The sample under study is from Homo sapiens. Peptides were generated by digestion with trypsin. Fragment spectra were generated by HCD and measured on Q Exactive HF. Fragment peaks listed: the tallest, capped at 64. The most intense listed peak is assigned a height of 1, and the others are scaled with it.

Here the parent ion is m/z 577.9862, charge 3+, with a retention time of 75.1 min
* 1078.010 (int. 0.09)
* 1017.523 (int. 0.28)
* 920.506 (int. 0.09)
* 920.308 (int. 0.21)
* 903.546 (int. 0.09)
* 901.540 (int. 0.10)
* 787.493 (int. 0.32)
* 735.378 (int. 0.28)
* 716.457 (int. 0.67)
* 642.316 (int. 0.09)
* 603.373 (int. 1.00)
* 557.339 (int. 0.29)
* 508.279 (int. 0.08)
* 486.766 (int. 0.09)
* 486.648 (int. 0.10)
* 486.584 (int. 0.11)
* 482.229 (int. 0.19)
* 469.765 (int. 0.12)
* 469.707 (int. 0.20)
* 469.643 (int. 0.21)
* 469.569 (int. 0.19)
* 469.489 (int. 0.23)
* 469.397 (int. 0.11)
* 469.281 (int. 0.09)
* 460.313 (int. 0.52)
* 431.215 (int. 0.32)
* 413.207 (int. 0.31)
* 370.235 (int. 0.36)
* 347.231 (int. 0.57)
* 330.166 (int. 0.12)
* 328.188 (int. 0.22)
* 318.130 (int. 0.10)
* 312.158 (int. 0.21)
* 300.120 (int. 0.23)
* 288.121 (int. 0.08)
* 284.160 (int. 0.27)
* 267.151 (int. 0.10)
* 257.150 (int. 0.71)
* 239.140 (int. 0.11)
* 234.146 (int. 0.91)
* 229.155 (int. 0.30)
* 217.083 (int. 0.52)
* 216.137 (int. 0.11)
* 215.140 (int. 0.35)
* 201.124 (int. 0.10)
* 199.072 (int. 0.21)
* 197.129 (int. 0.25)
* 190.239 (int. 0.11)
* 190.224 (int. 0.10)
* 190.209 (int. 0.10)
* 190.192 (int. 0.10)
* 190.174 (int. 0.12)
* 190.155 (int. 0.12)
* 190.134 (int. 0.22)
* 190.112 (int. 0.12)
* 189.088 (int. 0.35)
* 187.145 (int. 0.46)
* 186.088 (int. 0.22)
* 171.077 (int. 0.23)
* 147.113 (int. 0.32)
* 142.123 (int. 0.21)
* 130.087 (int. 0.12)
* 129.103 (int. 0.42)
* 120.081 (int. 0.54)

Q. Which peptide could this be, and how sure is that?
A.
* ITSELSEANALE[Methyl]LLSK (prob. 90%)

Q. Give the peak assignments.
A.
* 147.113 = y1+
* 234.146 = y2+
* 347.231 = y3+
* 460.313 = y4+
* 603.373 = y5+
* 716.457 = y6+
* 787.493 = y7+
* 901.540 = y8+
* 215.140 = b2+
* 431.215 = b4+
* 129.103 = y1-H2O+
* 130.087 = y1-NH3+
* 216.137 = y2-H2O+
* 197.129 = b2-H2O+
* 284.160 = b3-H2O+
* 413.207 = b4-H2O+
* 187.145 = a2+
* 171.077 = int(TS-H2O)
* 186.088 = int(AN)
* 189.088 = int(TS)
* 199.072 = int(SE-H2O)
* 201.124 = int(LS)
* 217.083 = int(SE)
* 229.155 = int(LE[Methyl]-CO)
* 239.140 = int(LE[Methyl]-H2O)
* 257.150 = int(LE[Methyl])
* 288.121 = int(SEA)
* 300.120 = int(TSE-H2O)
* 312.158 = int(SEL-H2O)
* 318.130 = int(TSE)
* 328.188 = int(ALE[Methyl])
* 330.166 = int(SEL)
* 370.235 = int(LE[Methyl]L)

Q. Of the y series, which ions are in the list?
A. y1, y2, y3, y4, y5, y6, y7 and y8.

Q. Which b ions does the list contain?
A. b2 and b4.